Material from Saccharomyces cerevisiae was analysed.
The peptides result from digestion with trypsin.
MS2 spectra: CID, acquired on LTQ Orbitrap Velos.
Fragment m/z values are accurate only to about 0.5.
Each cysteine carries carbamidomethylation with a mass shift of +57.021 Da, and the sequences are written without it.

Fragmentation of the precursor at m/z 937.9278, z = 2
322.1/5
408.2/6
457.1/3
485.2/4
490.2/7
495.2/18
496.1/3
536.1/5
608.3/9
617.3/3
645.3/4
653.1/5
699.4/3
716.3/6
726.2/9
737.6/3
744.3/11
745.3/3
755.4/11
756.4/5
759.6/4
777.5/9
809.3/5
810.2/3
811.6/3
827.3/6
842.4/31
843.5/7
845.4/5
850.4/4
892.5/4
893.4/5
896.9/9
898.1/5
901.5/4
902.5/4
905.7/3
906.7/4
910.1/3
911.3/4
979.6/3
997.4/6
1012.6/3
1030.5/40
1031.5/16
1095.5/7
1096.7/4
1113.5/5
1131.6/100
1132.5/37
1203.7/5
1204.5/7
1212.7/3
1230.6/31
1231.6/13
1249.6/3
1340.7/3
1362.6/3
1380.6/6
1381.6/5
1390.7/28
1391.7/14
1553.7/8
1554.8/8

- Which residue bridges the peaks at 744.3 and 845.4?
  The separation is 101.1, consistent with threonine (T) at residue mass 101.0.

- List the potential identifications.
  #1 TGYYCVTTSSFISSSSK (very strong, 99%)

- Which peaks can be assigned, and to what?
  408.2 = y4, 495.2 = y5, 608.3 = y6, 755.4 = y7, 842.4 = y8, 1030.5 = y10, 1131.6 = y11, 1230.6 = y12, 1390.7 = y13, 1553.7 = y14, 777.5 = y14 2+, 322.1 = b3, 485.2 = b4, 645.3 = b5, 744.3 = b6, 845.4 = b7, 1380.6 = b12, 1012.6 = y10-H2O, 1113.5 = y11-H2O, 1212.7 = y12-H2O, 726.2 = b6-H2O, 827.3 = b7-H2O, 1249.6 = b11-H2O, 1362.6 = b12-H2O, 457.1 = a4, 617.3 = a5, 716.3 = a6, 496.1 = y5 isotope, 745.3 = b6 isotope, 756.4 = y7 isotope, 843.5 = y8 isotope, 1031.5 = y10 isotope, 1132.5 = y11 isotope, 1231.6 = y12 isotope, 1381.6 = b12 isotope, 1391.7 = y13 isotope

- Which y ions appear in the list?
  y4, y5, y6, y7, y8, y10, y11, y12, y13 and y14.